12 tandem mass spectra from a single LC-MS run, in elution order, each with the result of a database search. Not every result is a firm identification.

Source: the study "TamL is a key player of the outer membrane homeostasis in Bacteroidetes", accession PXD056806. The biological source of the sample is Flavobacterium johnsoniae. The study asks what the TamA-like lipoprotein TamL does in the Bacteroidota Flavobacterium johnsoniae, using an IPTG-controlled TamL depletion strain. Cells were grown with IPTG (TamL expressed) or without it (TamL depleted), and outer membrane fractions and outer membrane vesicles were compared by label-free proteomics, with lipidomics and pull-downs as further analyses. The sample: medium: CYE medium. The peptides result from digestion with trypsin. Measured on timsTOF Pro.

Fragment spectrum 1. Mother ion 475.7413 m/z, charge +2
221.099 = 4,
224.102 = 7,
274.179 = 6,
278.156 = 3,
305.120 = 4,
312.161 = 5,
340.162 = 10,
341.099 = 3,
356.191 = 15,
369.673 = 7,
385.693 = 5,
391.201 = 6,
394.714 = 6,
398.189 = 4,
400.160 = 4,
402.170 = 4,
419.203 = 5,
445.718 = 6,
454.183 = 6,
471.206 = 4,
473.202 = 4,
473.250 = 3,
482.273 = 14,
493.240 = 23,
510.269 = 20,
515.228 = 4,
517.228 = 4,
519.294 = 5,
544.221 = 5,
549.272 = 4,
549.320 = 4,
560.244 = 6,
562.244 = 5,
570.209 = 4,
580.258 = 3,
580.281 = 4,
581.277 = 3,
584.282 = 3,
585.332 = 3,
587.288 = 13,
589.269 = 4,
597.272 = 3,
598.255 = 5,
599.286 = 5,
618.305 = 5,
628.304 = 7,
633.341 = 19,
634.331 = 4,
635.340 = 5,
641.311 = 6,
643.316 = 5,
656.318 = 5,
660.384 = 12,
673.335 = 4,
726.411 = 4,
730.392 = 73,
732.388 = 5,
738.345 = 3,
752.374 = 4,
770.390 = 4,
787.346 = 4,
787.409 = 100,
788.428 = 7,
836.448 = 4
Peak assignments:
278.156 → y2 +MK
519.294 → y4 +QL
633.341 → y5 +N
730.392 → y6 +P
787.409 → y7 +G
560.244 → b5
673.335 → b6 +L
770.390 → y7-NH3
385.693 → y7-NH3(2+)
787.346 → b7-NH3
340.162 → internal PNQ
356.191 → internal NQL
584.282 → internal PNQLM
Possible sequences:
1. YGPNQLMK: 99%
Calculated monoisotopic mass: 949.4691 Da
Matched intensity: 46%
Observed mass: 949.468 Da

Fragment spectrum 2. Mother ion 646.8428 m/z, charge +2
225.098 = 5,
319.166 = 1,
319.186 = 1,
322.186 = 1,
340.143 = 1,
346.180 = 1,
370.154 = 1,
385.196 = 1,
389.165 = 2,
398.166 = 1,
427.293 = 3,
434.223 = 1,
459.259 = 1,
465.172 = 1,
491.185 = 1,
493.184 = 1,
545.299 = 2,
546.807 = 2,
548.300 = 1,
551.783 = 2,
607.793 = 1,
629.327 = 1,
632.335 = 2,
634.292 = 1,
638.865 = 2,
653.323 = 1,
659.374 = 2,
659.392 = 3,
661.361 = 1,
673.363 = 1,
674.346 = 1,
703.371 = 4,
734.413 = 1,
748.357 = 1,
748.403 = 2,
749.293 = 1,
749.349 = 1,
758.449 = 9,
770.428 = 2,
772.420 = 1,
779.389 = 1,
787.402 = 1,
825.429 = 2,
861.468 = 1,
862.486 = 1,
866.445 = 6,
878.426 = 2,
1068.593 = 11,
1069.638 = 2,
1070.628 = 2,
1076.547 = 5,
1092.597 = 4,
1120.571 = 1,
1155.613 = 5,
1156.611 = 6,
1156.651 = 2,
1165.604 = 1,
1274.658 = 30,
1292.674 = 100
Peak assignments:
659.392 → y6
758.449 → y7 +V
1068.593 → y9 +YF
1155.613 → y10 +S
225.098 → b2 +HS
634.292 → b5 +YFV
370.154 → b3-H2O
1292.674 → precursor
1156.611 → y10 iso1
Possible sequences:
1. HSYFVNSGILR: 90%
Calculated monoisotopic mass: 1291.6673 Da
Matched intensity: 54%
Observed mass: 1291.671 Da
Probable co-eluting peptide: TVIIYASSPVSR, charge 2, m/z 646.86; its peaks: b4 427.293, y6 632.335, y7 703.371, y10 1092.597

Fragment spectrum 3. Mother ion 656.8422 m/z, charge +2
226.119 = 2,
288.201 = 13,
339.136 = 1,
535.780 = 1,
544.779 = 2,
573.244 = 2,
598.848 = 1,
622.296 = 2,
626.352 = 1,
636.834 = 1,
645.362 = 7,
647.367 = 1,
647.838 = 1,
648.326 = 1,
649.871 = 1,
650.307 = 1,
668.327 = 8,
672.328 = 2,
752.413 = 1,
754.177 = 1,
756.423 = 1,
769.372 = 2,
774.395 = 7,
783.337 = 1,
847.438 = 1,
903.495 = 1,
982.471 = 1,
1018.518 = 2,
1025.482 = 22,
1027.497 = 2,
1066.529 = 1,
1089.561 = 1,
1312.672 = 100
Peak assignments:
288.201 → y2 +IR
645.362 → y5 +EID
774.395 → y6 +E
544.779 → y9(2+) +ADK
668.327 → b6
1025.482 → b9 +EID
535.780 → y9-H2O(2+)
650.307 → b6-H2O
647.838 → precursor-H2O(2+)
648.326 → precursor-NH3(2+)
1312.672 → precursor
Possible sequences:
1. (-17.03)-QLADKEEIDIR: 90%
Calculated monoisotopic mass: 1311.6670 Da
Matched intensity: 83%
Observed mass: 1311.670 Da

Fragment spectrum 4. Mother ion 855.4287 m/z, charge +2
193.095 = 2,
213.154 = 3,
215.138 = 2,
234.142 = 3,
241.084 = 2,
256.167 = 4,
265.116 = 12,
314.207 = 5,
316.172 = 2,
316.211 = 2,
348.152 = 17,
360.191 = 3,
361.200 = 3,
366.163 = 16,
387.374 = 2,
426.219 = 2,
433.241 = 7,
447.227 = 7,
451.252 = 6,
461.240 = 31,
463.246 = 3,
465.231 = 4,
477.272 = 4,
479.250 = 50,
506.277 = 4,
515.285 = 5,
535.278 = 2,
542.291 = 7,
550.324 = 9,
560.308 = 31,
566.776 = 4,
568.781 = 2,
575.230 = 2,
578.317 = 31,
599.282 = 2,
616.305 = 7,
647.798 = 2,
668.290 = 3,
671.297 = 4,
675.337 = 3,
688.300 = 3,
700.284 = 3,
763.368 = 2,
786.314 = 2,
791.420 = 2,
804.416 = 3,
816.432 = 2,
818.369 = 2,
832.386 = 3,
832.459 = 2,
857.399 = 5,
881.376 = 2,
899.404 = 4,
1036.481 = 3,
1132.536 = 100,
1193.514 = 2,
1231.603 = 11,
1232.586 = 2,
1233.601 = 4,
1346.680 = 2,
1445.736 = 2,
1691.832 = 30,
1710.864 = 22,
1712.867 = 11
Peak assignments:
234.142 → y2 +SK
791.420 → y7
1132.536 → y10 +PED
566.776 → y10(2+)
1231.603 → y11 +V
616.305 → y11(2+)
1445.736 → y13 +TI
265.116 → b2 +TY
366.163 → b3 +T
479.250 → b4 +I
578.317 → b5 +V
804.416 → b7 +PE
348.152 → b3-H2O
461.240 → b4-H2O
560.308 → b5-H2O
451.252 → a4
550.324 → a5
215.138 → internal TI
314.207 → internal TIV
477.272 → internal YTIV
Possible sequences:
1. TYTIVPEDEEVTVSK: 99%
Calculated monoisotopic mass: 1708.8407 Da
Matched intensity: 64%
Observed mass: 1708.843 Da

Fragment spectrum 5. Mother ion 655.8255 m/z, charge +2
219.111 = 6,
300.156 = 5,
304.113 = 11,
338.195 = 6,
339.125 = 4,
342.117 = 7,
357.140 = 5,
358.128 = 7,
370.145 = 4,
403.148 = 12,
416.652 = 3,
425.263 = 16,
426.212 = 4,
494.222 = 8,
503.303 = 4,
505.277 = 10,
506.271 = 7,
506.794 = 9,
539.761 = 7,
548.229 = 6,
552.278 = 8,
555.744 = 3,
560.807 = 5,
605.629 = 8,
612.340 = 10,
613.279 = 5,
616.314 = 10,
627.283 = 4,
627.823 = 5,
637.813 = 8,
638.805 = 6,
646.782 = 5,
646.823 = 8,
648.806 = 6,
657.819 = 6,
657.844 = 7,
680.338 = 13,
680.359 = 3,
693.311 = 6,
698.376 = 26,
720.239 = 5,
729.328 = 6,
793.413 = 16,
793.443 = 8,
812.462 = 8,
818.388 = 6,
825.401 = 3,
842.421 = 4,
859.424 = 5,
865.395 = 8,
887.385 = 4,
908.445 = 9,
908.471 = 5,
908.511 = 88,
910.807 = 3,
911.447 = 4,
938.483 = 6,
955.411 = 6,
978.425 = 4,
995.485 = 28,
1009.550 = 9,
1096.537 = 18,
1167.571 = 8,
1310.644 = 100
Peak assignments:
425.263 → y3 +LHR
698.376 → y5 +SW
908.511 → y7 +PI
1009.550 → y8 +T
505.277 → y8(2+)
403.148 → b4
613.279 → b6 +PI
680.359 → y5-H2O
793.443 → y6-H2O
560.807 → y9-H2O(2+)
646.823 → precursor-H2O(2+)
1310.644 → precursor
Possible sequences:
1. GDETPISWLHR: 90%
Calculated monoisotopic mass: 1309.6415 Da
Matched intensity: 44%
Observed mass: 1309.636 Da

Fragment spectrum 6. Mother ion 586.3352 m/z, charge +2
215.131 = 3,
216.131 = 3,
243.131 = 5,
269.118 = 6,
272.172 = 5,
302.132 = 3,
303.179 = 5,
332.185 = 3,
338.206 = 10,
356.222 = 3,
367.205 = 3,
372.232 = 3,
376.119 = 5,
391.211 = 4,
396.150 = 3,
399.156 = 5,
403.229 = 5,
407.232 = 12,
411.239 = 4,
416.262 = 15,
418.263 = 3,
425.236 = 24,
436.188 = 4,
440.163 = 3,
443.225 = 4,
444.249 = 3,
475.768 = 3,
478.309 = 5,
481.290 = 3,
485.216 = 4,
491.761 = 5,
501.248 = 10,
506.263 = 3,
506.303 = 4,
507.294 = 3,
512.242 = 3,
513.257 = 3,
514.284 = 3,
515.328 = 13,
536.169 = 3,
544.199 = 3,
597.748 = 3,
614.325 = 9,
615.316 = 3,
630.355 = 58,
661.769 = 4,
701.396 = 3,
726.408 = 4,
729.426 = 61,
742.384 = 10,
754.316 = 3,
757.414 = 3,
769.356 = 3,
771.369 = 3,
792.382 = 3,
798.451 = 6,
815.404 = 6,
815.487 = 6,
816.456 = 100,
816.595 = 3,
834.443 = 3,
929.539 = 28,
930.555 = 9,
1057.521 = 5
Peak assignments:
303.179 → y2 +QR
416.262 → y3 +I
515.328 → y4 +V
630.355 → y5 +D
729.426 → y6 +V
816.456 → y7 +S
929.539 → y8 +L
243.131 → b2 +EL
356.222 → b3 +L
798.451 → y7-H2O
338.206 → b3-H2O
425.236 → b4-H2O
302.132 → internal SVD
Possible sequences:
1. ELLSVDVIQR: 99%
Calculated monoisotopic mass: 1170.6608 Da
Matched intensity: 60%
Observed mass: 1170.656 Da

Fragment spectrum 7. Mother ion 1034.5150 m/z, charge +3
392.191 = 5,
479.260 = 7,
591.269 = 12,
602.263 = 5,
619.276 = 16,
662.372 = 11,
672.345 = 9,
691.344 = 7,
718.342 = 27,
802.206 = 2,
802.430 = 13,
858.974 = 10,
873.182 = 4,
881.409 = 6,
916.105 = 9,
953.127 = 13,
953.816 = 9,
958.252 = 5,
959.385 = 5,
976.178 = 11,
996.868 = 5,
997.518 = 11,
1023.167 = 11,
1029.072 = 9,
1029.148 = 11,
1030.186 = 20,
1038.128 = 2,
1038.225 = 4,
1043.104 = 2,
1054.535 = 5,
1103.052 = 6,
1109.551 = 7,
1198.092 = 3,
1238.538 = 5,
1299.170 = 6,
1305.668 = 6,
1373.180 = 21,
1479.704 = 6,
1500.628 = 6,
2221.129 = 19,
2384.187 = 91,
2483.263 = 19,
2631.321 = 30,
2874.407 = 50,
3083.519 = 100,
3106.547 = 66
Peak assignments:
802.430 → y14(2+)
858.974 → y15(2+) +I
2221.129 → y19
2384.187 → y20 +Y
2483.263 → y21 +V
1373.180 → y23(2+) +DF
619.276 → b5
718.342 → b6 +V
881.409 → b7 +Y
1238.538 → b10-H2O
Possible sequences:
1. EVQDFVYNNFEIPADLKQNNYKGEVK: 60%
Observed mass: 3100.523 Da

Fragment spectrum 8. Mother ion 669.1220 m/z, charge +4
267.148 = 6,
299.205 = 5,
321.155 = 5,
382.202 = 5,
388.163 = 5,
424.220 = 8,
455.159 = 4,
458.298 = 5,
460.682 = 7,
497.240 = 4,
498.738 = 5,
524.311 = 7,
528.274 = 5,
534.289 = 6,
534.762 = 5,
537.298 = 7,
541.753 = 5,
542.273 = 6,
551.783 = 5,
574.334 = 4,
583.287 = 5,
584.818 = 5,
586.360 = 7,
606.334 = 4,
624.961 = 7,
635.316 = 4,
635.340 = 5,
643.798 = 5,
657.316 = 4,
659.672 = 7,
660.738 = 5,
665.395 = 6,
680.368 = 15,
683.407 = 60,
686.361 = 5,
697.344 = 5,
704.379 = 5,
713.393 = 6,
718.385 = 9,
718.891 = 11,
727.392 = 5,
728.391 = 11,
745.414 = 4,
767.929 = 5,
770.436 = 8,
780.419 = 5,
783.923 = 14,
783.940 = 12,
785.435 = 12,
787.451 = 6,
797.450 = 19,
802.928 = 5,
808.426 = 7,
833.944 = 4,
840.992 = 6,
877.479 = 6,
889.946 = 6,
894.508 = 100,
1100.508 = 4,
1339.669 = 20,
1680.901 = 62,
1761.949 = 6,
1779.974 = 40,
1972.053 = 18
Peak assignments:
458.298 → y4
586.360 → y6 +GA
683.407 → y7 +P
797.450 → y8 +N
894.508 → y9 +P
727.392 → b13(2+)
783.940 → b14(2+) +L
1680.901 → b15 +N
1779.974 → b16 +V
665.395 → y7-H2O
780.419 → y8-NH3
877.479 → y9-NH3
787.451 → y16-NH3(2+)
718.385 → b13-H2O(2+)
1761.949 → b16-H2O
424.220 → internal PGAPT
718.891 → b13-H2O(2+) iso1
Possible sequences:
1. LKQGIQDYHIGSILNVPNPGAPTLK: 90%
Calculated monoisotopic mass: 2672.4650 Da
Matched intensity: 54%
Observed mass: 2672.459 Da

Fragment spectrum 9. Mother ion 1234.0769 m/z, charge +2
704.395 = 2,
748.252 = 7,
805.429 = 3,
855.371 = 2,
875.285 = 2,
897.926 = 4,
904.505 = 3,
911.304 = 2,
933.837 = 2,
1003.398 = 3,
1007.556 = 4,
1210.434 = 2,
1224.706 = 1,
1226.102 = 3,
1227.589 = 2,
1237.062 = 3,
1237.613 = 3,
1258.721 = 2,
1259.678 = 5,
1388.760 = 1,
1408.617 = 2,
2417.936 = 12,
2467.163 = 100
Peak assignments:
704.395 → y6
805.429 → y7 +T
904.505 → y8 +V
1258.721 → y12
748.252 → b7
911.304 → b8 +Y
2467.163 → precursor
Possible sequences:
1. EDADMADYGLQPVGTVTTTDLVR: 90%
Calculated monoisotopic mass: 2466.1584 Da
Matched intensity: 70%
Observed mass: 2466.139 Da

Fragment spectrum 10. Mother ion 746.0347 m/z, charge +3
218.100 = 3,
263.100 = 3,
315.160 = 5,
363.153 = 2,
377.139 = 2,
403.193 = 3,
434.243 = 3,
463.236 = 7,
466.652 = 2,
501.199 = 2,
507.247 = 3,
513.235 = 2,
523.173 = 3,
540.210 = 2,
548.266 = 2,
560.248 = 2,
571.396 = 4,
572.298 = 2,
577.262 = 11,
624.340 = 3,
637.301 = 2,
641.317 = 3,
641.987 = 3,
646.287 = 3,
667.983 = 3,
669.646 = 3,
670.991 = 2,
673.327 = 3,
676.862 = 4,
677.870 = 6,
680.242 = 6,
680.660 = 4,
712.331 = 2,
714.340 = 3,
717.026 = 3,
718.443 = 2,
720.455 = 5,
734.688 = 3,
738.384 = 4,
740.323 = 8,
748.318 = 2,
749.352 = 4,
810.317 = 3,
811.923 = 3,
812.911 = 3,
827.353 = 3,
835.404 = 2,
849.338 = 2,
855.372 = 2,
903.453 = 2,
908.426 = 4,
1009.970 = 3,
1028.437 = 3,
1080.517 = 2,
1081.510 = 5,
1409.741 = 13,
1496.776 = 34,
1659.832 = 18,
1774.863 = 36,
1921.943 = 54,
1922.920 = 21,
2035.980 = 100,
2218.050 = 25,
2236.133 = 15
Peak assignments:
718.443 → y6
676.862 → y12(2+)
1409.741 → y13 +G
1496.776 → y14 +S
1659.832 → y15 +Y
1774.863 → y16 +D
1921.943 → y17 +F
641.317 → y17(3+)
2035.980 → y18 +N
717.026 → y19(3+) +L
577.262 → b5
740.323 → b6 +Y
827.353 → b7 +S
1009.970 → y18-NH3(2+)
810.317 → b7-NH3
712.331 → a6
263.100 → internal FD
540.210 → internal NFDY
Possible sequences:
1. SLNFDYSGPIDGHDFPTLIK: 90%
Calculated monoisotopic mass: 2235.0848 Da
Matched intensity: 61%
Observed mass: 2235.082 Da

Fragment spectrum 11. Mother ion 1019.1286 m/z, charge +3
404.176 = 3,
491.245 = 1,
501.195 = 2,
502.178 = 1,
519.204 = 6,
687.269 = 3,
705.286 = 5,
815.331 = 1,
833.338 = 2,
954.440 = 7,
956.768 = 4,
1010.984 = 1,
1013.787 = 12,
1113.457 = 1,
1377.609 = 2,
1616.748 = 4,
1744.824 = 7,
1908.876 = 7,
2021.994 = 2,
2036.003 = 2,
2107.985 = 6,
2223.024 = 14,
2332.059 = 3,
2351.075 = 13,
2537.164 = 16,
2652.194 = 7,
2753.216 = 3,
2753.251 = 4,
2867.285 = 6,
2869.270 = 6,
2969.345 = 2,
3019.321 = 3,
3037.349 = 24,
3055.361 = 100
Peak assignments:
491.245 → y5
1616.748 → y16
1744.824 → y18 +GA
954.440 → y19(2+) +Y
1010.984 → y20(2+) +L
2107.985 → y21 +S
2223.024 → y22 +D
2351.075 → y23 +Q
2537.164 → y24 +W
2652.194 → y25 +D
2753.251 → y26 +T
2867.285 → y27 +N
404.176 → b4
519.204 → b5 +D
705.286 → b6 +W
833.338 → b7 +Q
501.195 → b5-H2O
502.178 → b5-NH3
687.269 → b6-H2O
815.331 → b7-H2O
3055.361 → precursor
Possible sequences:
1. STNTDWQDSLYGAGEMISHDVSVAGGTEK: 90%
Calculated monoisotopic mass: 3054.3513 Da
Matched intensity: 74%
Observed mass: 3054.364 Da

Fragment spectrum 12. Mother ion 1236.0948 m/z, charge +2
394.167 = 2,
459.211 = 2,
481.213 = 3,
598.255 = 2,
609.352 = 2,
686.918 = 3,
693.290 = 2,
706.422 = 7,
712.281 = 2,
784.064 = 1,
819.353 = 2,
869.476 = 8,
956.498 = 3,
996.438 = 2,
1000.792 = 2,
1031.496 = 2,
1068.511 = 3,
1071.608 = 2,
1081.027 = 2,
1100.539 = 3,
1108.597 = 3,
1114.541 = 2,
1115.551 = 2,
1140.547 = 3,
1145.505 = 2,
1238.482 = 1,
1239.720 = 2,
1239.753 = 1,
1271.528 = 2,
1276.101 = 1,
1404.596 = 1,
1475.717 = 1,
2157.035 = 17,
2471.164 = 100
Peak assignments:
609.352 → y5
706.422 → y6 +P
869.476 → y7 +Y
956.498 → y8 +S
2157.035 → y19
1114.541 → y20(2+) +A
1271.528 → b12
394.167 → b4-H2O
481.213 → b5-H2O
693.290 → b7-H2O
2471.164 → precursor
Possible sequences:
1. ENAPSPDAMVMQMISYPYTVVK: 90%
Calculated monoisotopic mass: 2470.1582 Da
Matched intensity: 76%
Observed mass: 2470.175 Da